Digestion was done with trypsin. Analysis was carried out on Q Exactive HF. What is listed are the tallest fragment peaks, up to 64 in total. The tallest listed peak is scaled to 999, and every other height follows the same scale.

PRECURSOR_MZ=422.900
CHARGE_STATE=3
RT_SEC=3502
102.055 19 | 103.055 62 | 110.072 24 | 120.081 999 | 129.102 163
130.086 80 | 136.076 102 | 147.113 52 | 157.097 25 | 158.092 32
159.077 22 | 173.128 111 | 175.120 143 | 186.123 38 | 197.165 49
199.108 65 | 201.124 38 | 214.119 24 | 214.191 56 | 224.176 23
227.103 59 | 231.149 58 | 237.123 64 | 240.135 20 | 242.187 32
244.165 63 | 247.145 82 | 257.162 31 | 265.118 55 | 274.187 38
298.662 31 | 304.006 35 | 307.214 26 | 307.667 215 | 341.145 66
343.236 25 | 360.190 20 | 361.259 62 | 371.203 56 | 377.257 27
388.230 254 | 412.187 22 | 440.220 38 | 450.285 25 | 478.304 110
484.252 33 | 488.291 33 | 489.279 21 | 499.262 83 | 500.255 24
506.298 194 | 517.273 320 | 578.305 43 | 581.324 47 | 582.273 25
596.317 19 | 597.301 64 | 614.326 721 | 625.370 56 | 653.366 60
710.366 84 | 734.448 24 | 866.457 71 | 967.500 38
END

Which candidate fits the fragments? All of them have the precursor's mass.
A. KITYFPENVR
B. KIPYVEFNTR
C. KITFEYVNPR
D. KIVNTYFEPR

A, namely KITYFPENVR.

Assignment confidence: 99%
Peaks accounted for: 175.120 y1 +R, 274.187 y2 +V, 388.230 y3 +N, 517.273 y4 +E, 614.326 y5 +P, 307.667 y5(2+), 242.187 b2 +KI, 343.236 b3 +T, 506.298 b4 +Y, 653.366 b5 +F, 158.092 y1-17, 257.162 y2-17, 371.203 y3-17, 499.262 y4-18, 596.317 y5-18, 597.301 y5-17, 298.662 y5-18(2+), 224.176 b2-18, 488.291 b4-18, 214.191 a2, 478.304 a4, 625.370 a5, 186.123 NV-28 internal, 199.108 PE-28 internal, 214.119 NV internal, 227.103 PE internal, 237.123 TY-28 internal, 265.118 TY internal, 341.145 PEN internal, 412.187 TYF internal, 102.055 immonium E, 120.081 immonium F, 136.076 immonium Y